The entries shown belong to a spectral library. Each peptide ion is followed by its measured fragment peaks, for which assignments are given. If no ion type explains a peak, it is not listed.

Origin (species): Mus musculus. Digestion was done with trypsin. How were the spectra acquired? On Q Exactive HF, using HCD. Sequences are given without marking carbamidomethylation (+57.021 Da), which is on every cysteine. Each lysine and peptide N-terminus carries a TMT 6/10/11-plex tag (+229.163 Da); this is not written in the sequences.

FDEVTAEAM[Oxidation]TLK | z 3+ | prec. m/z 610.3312
102.055 21 E immonium
145.097 7 int(TA-CO)
155.081 7 int(TA-H2O)
173.092 14 int(TA)
201.087 16 int(AE)
219.080 6 int(AM[Oxidation])
230.170 43 intact tag
376.276 100 y1
377.239 8 b1
489.360 64 y2
492.266 40 b2
572.397 7 y3-H2O
590.407 53 y3
593.313 17 a3
621.308 98 b3
673.445 24 y4-CH4SO
692.382 13 a4
720.377 55 b4
737.443 6 y4
744.482 13 y5-CH4SO
793.429 6 a5
803.413 50 b5-H2O
821.424 45 b5
874.451 10 b6-H2O
892.461 31 b6
993.508 5 a7
1021.504 25 b7
1092.542 6 b8
How sure: 0.99

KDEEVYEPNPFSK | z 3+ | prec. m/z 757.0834
136.076 17 Y immonium
184.108 9 int(PN-CO)
212.103 28 int(PN)
217.133 13 int(PF-CO)
230.170 41 intact tag
245.128 5 int(PF)
351.731 23 b2 2+
354.218 12 y4 2+
376.276 26 y1
416.252 14 b3 2+
463.308 64 y2
480.774 78 b4 2+
530.308 47 b5 2+
587.428 6 b1
610.376 33 y3
611.839 36 b6 2+
676.361 38 b7 2+
702.455 13 b2
707.429 100 y4
724.887 6 b8 2+
821.471 13 y5
831.497 7 b3
918.524 33 y6
932.545 9 a4
960.540 34 b4
1031.613 11 a5
1059.609 22 b5
1194.675 8 a6
1222.672 14 b6
1323.720 7 a7
1351.714 14 b7
How sure: 0.99

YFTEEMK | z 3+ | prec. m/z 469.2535
102.055 47 E immonium
104.053 19 M immonium
120.081 37 F immonium
230.170 66 intact tag
359.249 3 y1-NH3
365.238 20 a1
376.275 100 y1
393.233 74 b1
507.316 52 y2
512.307 14 a2
540.302 44 b2
613.354 10 a3
618.348 11 y3-H2O
623.339 35 b3-H2O
636.359 19 y3
641.350 23 b3
742.397 11 a4
752.382 4 b4-H2O
765.400 3 y4
770.392 22 b4
871.440 4 a5
899.434 5 b5
How sure: 0.99

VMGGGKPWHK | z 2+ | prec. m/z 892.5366
230.170 100 intact tag
301.243 16 a1
329.238 24 b1
376.276 25 y1
460.279 8 b2
513.335 21 y2
728.418 5 y9 2+
796.467 43 y4
960.607 14 a6
988.600 16 b6
1324.788 8 y8
1455.828 10 y9
How sure: 0.99